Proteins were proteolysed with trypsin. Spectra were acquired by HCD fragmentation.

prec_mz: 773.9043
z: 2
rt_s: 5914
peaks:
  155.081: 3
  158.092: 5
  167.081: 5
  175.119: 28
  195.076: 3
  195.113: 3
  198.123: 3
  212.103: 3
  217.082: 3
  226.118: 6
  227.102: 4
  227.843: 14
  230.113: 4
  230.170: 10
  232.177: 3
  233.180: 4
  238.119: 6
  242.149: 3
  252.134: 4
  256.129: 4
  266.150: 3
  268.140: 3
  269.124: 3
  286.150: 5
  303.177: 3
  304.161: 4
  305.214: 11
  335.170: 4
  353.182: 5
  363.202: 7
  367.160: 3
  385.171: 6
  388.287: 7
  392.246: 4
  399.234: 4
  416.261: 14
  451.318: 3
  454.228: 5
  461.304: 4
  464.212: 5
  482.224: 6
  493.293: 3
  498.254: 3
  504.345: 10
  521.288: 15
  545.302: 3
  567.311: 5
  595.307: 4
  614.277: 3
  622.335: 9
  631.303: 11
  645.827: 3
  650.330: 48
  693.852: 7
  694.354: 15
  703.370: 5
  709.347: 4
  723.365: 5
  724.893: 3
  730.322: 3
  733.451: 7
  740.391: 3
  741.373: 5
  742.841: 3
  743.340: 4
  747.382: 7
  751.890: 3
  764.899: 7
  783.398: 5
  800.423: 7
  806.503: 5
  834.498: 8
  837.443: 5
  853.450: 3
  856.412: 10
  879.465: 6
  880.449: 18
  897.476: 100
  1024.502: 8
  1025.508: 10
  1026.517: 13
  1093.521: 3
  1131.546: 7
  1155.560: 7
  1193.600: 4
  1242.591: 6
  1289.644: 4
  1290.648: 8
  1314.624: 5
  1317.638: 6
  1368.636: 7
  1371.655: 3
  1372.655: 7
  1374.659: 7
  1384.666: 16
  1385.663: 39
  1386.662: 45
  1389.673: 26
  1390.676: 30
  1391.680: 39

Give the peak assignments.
[(175.119, "y1"), (303.177, "y2"), (416.261, "y3"), (545.302, "y4"), (703.370, "y6"), (800.423, "y7"), (897.476, "y8"), (1026.517, "y9"), (1155.560, "y10"), (392.246, "b1"), (521.288, "b2"), (650.330, "b3"), (747.382, "b4"), (1131.546, "b8"), (158.092, "y1-NH3"), (286.150, "y2-NH3"), (399.234, "y3-NH3"), (783.398, "y7-NH3"), (879.465, "y8-H2O"), (880.449, "y8-NH3"), (493.293, "a2"), (622.335, "a3"), (764.899, "prec-H2O++"), (238.119, "int PGT-H2O"), (252.134, "int PPG"), (256.129, "int PGT"), (353.182, "int PPGT"), (385.171, "int PGTE"), (482.224, "int PPGTE"), (498.254, "int PGTEL"), (595.307, "int PPGTEL"), (305.214, "tag ion")]

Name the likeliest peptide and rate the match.
[TMTpro]-SEEPPGTELQR
P(correct): 99%

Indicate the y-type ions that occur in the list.
y1, y2, y3, y4, y6, y7, y8, y9 and y10.

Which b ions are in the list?
b1, b2, b3, b4 and b8.